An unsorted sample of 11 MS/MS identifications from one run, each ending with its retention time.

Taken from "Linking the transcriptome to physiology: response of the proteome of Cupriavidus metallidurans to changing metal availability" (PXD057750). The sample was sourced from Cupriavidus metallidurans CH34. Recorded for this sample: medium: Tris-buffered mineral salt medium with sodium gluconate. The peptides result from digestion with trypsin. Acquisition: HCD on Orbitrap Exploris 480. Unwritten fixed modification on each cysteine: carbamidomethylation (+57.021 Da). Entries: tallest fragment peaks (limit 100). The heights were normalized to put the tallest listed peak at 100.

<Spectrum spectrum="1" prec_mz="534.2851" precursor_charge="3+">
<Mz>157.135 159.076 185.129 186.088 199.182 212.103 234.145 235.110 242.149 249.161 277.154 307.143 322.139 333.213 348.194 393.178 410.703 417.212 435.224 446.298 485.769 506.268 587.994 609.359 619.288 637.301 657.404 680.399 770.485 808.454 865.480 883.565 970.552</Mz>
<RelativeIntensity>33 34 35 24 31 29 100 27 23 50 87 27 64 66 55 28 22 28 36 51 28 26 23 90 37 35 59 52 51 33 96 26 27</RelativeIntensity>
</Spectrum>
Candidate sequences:
1. SAYLMAVGGAAYLVSK | very strong
Peak assignments: y2 = 234.15, y9 = 865.48, y5 = 609.36, int. YL = 277.15, y3 = 333.21, b3 = 322.14, int. AYL = 348.19, y6 = 680.40, y4 = 446.30, int. YL-CO = 249.16, b6-H2O = 619.29, b4 = 435.22, b6 = 637.30, b2 = 159.08, y8 = 808.45, b4-H2O = 417.21, int. GGA = 186.09
Retention time: 113.4 min

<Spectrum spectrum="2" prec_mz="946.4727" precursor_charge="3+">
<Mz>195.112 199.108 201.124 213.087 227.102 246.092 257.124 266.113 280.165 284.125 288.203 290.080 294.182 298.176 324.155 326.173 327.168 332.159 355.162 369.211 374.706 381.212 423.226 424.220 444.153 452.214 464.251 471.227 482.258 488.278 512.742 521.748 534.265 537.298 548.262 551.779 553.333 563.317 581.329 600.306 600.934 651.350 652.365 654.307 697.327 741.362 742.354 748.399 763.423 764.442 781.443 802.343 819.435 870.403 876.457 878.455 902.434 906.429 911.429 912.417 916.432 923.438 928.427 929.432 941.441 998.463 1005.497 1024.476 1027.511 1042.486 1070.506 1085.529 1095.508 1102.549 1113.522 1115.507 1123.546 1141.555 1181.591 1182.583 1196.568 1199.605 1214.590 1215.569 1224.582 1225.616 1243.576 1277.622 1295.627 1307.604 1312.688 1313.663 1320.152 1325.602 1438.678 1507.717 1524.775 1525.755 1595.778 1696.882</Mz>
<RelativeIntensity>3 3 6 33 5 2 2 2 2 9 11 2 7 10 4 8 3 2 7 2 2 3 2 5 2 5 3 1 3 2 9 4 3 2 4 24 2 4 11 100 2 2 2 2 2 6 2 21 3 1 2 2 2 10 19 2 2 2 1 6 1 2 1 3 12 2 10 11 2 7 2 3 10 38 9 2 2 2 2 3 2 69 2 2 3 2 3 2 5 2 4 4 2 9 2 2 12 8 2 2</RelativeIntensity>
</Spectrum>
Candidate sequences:
1. TVPPVSTVCEATAPDIPPEGAPYAELR | strong
Peak assignments: y11^2 = 600.31, y11 = 1199.61, y10 = 1102.55, int. PD = 213.09, y10^2 = 551.78, y6 = 748.40, y8 = 876.46, y14 = 1524.78, y2 = 288.20, b6 = 581.33, y9 = 1005.50, b3 = 298.18, int. APD = 284.13, y5^2 = 326.17, int. VPP = 294.18, int. PEGA = 355.16, b2 = 201.12, int. PPEGA = 452.21, b13-H2O = 1295.63, int. PE = 227.10, int. PPE = 324.16, b6-H2O = 563.32, y12 = 1312.69, int. PPVS = 381.21, int. PPVST = 482.26, y11-NH3 = 1182.58, y10-NH3 = 1085.53, int. PE-CO = 199.11, int. PP = 195.11, b12-H2O = 1224.58, b11 = 1141.56, int. PDIP = 423.23, b11-H2O = 1123.55, y7 = 819.44, y6^2 = 374.71, b8 = 781.44, y11-H2O = 1181.59, int. CE = 290.08, b10 = 1070.51, y5 = 651.35, a6 = 553.33, b3-H2O = 280.17, y4 = 488.28, int. APY = 332.16, b15-H2O = 1507.72
Retention time: 110.5 min

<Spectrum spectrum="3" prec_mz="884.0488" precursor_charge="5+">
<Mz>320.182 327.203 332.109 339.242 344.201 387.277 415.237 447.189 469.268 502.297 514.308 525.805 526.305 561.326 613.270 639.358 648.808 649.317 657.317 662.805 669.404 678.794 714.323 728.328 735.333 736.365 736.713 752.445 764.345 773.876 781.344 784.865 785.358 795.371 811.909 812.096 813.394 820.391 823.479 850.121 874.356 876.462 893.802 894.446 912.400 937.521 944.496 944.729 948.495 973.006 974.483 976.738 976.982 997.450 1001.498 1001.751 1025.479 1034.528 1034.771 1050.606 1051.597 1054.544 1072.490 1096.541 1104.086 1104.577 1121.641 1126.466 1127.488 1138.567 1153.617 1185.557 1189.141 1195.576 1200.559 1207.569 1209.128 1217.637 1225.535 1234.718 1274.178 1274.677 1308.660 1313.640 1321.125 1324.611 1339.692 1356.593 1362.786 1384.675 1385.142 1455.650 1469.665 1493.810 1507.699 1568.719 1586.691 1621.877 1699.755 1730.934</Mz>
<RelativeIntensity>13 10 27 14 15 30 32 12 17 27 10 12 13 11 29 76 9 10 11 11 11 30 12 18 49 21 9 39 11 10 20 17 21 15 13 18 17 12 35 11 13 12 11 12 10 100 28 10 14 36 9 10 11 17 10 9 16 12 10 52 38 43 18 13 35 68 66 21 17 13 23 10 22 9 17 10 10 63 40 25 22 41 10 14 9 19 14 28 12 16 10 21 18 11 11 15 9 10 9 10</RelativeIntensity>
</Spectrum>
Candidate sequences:
1. AVLMVESEAHQLSEDVMLGAVVYGHEQMQIAINAIHDLVR | very strong
Peak assignments: y8 = 937.52, y5 = 639.36, y10 = 1121.64, y22^2 = 1217.64, y9 = 1050.61, y18^2 = 1054.54, y23^2 iso1 = 1274.68, y6 = 752.45, y17^2 = 973.01, y7 = 823.48, y19^2 = 1104.09, b4 = 415.24, y3 = 387.28, y16^2 = 944.50, int. SED = 332.11, y4 = 502.30, y11 = 1234.72, y20^2 = 1153.62, y23^2 = 1274.18, y21^2 = 1189.14, y22^3 = 812.10, y8^2 = 469.27, int. VLM = 344.20, y24^2 = 1339.69, y5^2 = 320.18, b21-H2O^2 = 1096.54, y9^2 iso1 = 526.31, b15^2 = 820.39, int. MVES = 447.19, y9^2 = 525.81, y12 = 1362.79, y10^2 = 561.33, y13 = 1493.81, b14-NH3 = 1507.70, b5 = 514.31, b12 = 1308.66, y14 = 1621.88, y22-NH3^2 = 1209.13, int. GAVV = 327.20, b11 = 1195.58
Retention time: 173.5 min

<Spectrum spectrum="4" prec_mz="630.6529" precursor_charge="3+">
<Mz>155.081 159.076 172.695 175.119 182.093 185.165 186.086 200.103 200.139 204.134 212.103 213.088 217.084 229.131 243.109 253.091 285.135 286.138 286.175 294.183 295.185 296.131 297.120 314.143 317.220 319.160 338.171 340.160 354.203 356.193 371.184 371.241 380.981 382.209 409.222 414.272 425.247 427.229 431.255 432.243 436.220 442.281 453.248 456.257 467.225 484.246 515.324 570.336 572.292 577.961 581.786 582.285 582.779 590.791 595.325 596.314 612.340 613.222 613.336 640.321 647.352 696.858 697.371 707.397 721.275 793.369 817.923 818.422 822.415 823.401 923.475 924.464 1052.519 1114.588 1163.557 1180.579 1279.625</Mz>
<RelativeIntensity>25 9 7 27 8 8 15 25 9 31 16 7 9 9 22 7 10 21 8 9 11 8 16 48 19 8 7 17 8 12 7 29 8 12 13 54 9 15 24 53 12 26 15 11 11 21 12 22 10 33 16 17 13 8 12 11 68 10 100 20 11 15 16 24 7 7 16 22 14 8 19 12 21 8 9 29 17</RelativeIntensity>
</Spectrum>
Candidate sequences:
1. SAPGGQLVQETDHQAPVR | very strong
Peak assignments: y3 = 371.24, y10 = 1180.58, y1 = 175.12, y4 = 442.28, y6 = 707.40, y15^2 iso1 = 818.42, int. GGQ = 243.11, y5 = 570.34, y9 = 1052.52, y11^2 = 640.32, y8 = 923.48, int. PGGQ = 340.16, y11 = 1279.63, y10-NH3^2 = 582.29, int. PGG = 212.10, y10-H2O^2 = 581.79, y15^2 = 817.92, y12^2 = 696.86, int. PGGQL = 453.25, y7 = 822.42, int. GGQL = 356.19, b2 = 159.08, y4-NH3 = 425.25, y10-NH3 = 1163.56, y6^2 = 354.20, y10^2 = 590.79
Retention time: 45.2 min

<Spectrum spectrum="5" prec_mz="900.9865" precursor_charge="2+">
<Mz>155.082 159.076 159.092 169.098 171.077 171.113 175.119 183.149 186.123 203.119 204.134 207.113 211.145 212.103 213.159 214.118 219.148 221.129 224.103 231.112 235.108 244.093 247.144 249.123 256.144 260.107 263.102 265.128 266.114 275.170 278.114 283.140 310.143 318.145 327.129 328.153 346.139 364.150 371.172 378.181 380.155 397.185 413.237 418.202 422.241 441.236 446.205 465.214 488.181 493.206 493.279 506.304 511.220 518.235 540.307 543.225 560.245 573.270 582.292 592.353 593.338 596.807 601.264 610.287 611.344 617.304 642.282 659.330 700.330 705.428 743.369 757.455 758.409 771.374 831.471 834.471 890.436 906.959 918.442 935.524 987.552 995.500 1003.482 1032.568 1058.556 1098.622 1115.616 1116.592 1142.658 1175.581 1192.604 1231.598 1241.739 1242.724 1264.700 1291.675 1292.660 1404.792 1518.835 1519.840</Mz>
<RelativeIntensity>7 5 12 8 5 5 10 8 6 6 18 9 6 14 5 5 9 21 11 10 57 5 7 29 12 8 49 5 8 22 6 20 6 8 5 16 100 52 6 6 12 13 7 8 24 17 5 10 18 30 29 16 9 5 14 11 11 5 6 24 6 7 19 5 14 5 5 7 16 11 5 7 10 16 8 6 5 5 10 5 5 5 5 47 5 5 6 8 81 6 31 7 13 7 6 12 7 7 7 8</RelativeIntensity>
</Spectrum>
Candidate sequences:
1. NPANYVPITPLDFIAR | very strong
Peak assignments: y10 = 1142.66, b3 = 283.14, y4 = 506.30, b2 = 212.10, b4 = 397.19, y11 = 1241.74, b4-NH3 = 380.16, b5-NH3 = 543.23, b5 = 560.25, y1 = 175.12, y7 = 831.47, b3-NH3 = 266.11, y13 iso1 = 1519.84, y12 = 1404.79, y13 = 1518.84, b3-H2O = 265.13, b6-NH3 = 642.28
Retention time: 143.5 min

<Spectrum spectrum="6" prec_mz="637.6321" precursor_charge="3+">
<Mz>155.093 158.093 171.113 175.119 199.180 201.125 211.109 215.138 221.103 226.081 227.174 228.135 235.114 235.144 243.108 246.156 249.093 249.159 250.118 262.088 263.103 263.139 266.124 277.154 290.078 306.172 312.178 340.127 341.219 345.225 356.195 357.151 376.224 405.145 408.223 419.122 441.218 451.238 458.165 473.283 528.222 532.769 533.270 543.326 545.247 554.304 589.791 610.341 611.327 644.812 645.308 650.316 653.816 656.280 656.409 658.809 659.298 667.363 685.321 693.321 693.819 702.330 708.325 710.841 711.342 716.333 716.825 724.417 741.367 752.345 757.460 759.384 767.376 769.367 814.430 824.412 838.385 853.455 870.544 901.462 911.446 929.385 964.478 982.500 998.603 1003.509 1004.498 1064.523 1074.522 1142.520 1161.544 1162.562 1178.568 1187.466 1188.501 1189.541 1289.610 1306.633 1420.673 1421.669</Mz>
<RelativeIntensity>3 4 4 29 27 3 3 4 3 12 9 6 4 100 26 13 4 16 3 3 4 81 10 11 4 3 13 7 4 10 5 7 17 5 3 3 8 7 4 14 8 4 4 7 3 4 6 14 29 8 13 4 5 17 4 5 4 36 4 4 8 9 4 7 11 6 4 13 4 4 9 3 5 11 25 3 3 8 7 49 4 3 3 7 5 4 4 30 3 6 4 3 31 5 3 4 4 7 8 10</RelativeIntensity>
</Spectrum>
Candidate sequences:
1. HQFDQLCEELGIEHR | very strong
Peak assignments: y5 = 611.33, y1 = 175.12, b5 = 656.28, y2 = 312.18, y6 = 724.42, b6 = 769.37, b2 = 266.12, y3 = 441.22, b4 = 528.22, y7 = 853.46, y8 = 982.50, y9 = 1142.52, b9 = 1187.47, b6-NH3 = 752.35, y1-NH3 = 158.09, a6 = 741.37, y4 = 554.30, y5^2 = 306.17, y8-H2O = 964.48, b7 = 929.39
Probable co-eluting peptide: VYLINQNYSFGHQVAR/3 at m/z 637.00, with y2 = 246.16, b2 = 263.14, y3 = 345.23, b3 = 376.22, y4 = 473.28, y5 = 610.34, y6 = 667.36, y7 = 814.43, y8 = 901.46, y9 = 1064.52, y10 = 1178.57, y11 = 1306.63, y12 = 1420.67
Retention time: 76.6 min

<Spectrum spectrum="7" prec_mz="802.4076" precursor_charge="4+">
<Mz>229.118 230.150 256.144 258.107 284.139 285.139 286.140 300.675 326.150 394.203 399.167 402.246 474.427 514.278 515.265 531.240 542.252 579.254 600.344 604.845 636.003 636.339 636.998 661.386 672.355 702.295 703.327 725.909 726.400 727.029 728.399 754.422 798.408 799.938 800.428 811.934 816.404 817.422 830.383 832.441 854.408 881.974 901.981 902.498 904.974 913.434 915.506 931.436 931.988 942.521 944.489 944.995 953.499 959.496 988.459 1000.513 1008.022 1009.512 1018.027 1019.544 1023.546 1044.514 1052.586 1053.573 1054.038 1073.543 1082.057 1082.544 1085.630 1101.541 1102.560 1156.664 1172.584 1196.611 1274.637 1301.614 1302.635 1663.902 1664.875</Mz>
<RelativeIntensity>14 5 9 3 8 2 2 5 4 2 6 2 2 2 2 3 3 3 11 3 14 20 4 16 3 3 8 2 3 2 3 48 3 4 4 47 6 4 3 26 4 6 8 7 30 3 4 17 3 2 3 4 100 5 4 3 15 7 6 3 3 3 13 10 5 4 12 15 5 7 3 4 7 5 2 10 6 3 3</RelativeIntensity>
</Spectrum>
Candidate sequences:
1. TKEGDTALDLGAEPWDGELRPVGAGAPTGGLR | very strong
Peak assignments: y19^2 = 953.50, y16^2 = 754.42, y17^2 = 811.93, y18^2 = 904.97, y19^3 iso1 = 636.34, b9 = 931.44, y14^2 = 661.39, y19^3 = 636.00, int. LD = 229.12, y12 = 1052.59, y22^2 = 1082.06, y6 = 600.34, b13 = 1301.61, int. PW-CO = 256.14, int. PW = 284.14, b7 = 703.33, b12 = 1172.58, b11 = 1101.54, y20-NH3^2 = 1009.51, y20^2 = 1018.03, b8 = 816.40, int. PWD = 399.17, y6^2 = 300.68, b2 = 230.15, y19-NH3^2 = 945.00, y22-NH3^2 = 1073.54, y8 = 728.40, int. GAE = 258.11, y13^2 = 604.85, b8-H2O = 798.41, b9-H2O = 913.43, b10 = 1044.51, y19-H2O^2 = 944.49, b5 = 531.24, y4 = 402.25, int. DLG = 286.14, y15^2 = 725.91
Retention time: 105.1 min

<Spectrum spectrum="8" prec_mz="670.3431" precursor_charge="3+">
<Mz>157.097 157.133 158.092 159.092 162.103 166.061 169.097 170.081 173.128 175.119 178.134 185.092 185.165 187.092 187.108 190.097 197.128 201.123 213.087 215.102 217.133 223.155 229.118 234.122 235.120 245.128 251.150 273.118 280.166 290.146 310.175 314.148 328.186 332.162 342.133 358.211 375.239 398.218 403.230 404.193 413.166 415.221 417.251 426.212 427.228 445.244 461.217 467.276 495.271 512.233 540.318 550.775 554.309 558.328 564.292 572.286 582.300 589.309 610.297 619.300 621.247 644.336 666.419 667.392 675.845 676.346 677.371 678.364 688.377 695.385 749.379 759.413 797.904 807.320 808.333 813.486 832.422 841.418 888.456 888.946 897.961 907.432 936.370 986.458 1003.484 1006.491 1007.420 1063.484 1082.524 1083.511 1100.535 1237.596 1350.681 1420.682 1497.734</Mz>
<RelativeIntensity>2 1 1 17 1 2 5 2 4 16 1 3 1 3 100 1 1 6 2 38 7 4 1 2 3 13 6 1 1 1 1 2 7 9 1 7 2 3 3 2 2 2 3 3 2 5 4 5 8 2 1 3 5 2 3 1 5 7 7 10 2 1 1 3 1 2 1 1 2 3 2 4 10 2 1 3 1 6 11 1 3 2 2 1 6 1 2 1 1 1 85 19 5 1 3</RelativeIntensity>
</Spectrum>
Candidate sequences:
1. DVLSPFLHPDEAVWLDR | very strong
Peak assignments: a2 = 187.11, y9 = 1100.54, b2 = 215.10, y10 = 1237.60, W immonium = 159.09, y1 = 175.12, int. PF = 245.13, y7 = 888.46, y10^2 = 619.30, y13^2 = 797.90, int. SPF = 332.16, int. PFLH = 495.27, int. PF-CO = 217.13, int. PFL = 358.21, y4 = 589.31, b3 = 328.19, y10-H2O^2 = 610.30, int. LH = 251.15, y8 = 1003.48, int. LS = 201.12, y14^2 = 841.42, int. LSPF = 445.24, y11 = 1350.68, y6 = 759.41, int. LS-CO = 173.13, int. LH-CO = 223.16, int. HP = 235.12, y3 = 403.23, int. SP = 185.09, y15^2 = 897.96, int. FLH = 398.22, y12 = 1497.73, y9^2 = 550.78, int. SPF-H2O = 314.15, y12^2 = 749.38, int. PDEA = 413.17, y5 = 688.38, int. SP-CO = 157.10, b4 = 415.22, int. PDEAV = 512.23, y11^2 iso1 = 676.35, int. PD = 213.09, y11^2 = 675.85, y9-H2O = 1082.52, y4-NH3 = 572.29, y8-NH3 = 986.46, y2-NH3 = 273.12, y9-NH3 = 1083.51, b3-H2O = 310.18, y1-NH3 = 158.09, y14-H2O^2 = 832.42, y2 = 290.15, int. LD = 229.12
Retention time: 137.2 min

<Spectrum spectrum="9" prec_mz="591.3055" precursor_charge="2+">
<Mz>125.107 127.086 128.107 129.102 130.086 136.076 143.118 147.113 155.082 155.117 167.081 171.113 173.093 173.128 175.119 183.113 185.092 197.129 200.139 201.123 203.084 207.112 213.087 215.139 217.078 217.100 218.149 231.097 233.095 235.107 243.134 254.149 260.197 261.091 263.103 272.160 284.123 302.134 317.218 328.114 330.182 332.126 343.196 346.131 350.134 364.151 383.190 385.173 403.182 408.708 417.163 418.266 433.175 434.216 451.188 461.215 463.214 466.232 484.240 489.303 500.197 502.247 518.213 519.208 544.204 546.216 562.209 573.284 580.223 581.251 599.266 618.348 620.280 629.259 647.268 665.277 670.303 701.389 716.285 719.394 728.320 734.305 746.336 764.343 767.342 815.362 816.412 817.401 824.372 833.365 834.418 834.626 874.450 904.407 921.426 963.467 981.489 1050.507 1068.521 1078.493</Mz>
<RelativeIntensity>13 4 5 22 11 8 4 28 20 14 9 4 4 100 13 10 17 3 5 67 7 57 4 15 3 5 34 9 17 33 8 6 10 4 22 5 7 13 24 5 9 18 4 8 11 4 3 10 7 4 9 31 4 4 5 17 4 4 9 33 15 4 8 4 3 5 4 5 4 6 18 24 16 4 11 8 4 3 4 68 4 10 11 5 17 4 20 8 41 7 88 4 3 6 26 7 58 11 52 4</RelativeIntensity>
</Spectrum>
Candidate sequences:
1. LSFDTEATVAK | very strong
Peak assignments: a2 = 173.13, y8 = 834.42, y7 = 719.39, b2 = 201.12, y9 = 981.49, int. SF-CO = 207.11, y10 = 1068.52, y2 = 218.15, y5 = 489.30, int. SF = 235.11, y4 = 418.27, y1 = 147.11, y6 = 618.35, y3 = 317.22, y1-H2O = 129.10, int. FD = 263.10, y8-H2O = 816.41, int. AT-H2O = 155.08, int. SFD-H2O = 332.13, int. TEA = 302.13, b7-H2O = 746.34, int. SFD = 350.13, y1-NH3 = 130.09, y10-H2O = 1050.51, b2-H2O = 183.11, int. TE = 231.10, b3-H2O = 330.18, int. DTEA = 417.16, y8-NH3 = 817.40, int. TEA-H2O = 284.12, int. TEAT = 403.18, int. ATV-H2O = 254.15, int. ATV = 272.16, y2-H2O = 200.14, b7 = 764.34, int. FDT = 364.15, int. TE-H2O = 213.09, int. AT = 173.09, b4 = 463.21, y8-H2O^2 = 408.71, int. VA-CO = 143.12, int. VA = 171.11, int. ATVA = 343.20, y7-H2O = 701.39
Probable co-eluting peptide: EMPGFGEQMR/2 at m/z 591.26, with y1 = 175.12, b2 = 261.09, y3 = 434.22, y5 = 620.28, y7 = 824.37, y8 = 921.43
Retention time: 57.7 min

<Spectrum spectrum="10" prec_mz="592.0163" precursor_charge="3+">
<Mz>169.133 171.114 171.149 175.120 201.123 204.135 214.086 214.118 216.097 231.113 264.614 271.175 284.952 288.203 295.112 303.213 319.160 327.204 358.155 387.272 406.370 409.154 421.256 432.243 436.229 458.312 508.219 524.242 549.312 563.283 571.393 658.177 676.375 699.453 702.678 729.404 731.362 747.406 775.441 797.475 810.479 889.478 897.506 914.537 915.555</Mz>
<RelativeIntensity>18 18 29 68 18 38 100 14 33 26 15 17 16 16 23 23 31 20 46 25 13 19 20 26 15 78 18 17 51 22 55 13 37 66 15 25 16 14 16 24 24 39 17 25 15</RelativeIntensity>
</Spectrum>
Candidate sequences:
1. LGIHQPTLSQQLAVLR | very strong
Peak assignments: y4 = 458.31, y1 = 175.12, y6 = 699.45, y5 = 571.39, b5 = 549.31, int. SQ = 216.10, b7-H2O = 729.40, y3 = 387.27, y8 = 914.54, y7-NH3 = 810.48, b4 = 421.26, int. LS = 201.12, b2 = 171.11, y8-NH3 = 897.51, y2-NH3 = 271.18, y2 = 288.20, int. GIHQ = 436.23, b7 = 747.41
Probable co-eluting peptide: FM[Oxidation]NVLMLDGK/2 at m/z 592.30, with y2 = 204.14, b2 = 295.11, y3 = 319.16, b3 = 409.15, y4 = 432.24, y5 = 563.28, y6 = 676.38, y7 = 775.44, y8 = 889.48
Retention time: 94.3 min

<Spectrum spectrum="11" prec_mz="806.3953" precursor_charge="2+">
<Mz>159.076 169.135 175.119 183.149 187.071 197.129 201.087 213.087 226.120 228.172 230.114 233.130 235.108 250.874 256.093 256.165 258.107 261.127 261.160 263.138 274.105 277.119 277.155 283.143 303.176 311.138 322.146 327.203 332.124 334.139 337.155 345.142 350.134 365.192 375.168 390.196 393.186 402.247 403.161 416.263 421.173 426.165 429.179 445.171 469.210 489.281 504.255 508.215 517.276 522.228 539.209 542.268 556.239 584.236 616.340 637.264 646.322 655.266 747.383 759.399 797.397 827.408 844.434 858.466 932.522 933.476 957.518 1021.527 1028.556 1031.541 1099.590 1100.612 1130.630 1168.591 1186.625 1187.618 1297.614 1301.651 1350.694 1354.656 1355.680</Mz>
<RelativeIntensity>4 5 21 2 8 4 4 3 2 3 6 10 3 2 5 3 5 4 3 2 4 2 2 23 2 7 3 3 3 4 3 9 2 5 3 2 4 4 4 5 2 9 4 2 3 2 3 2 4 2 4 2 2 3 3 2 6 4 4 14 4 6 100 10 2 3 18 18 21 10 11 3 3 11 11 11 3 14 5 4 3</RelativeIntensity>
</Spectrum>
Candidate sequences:
1. YFDSAAIPMAELQR | very strong
Peak assignments: y7 = 844.43, a2 = 283.14, y1 = 175.12, y9 = 1028.56, y8 = 957.52, y12 = 1301.65, y11 iso1 = 1187.62, y10 = 1099.59, y11 = 1186.63, int. DSAA = 345.14, b3 = 426.17, b2 = 311.14, y7-NH3 = 827.41, int. SAA = 230.11, y3 = 416.26, int. DSA-H2O = 256.09, y6 = 747.38, int. AE = 201.09, int. SA = 159.08, int. PMAE = 429.18, int. DSA = 274.11, b6 = 655.27, parent-H2O^2 = 797.40, int. FDS-H2O = 332.12, y5 = 616.34, b5 = 584.24, int. AAI = 256.17, y2 = 303.18, a5 = 556.24, b6-H2O = 637.26, int. FDSA = 421.17, int. PMAEL = 542.27, int. FDS = 350.13
Retention time: 100.4 min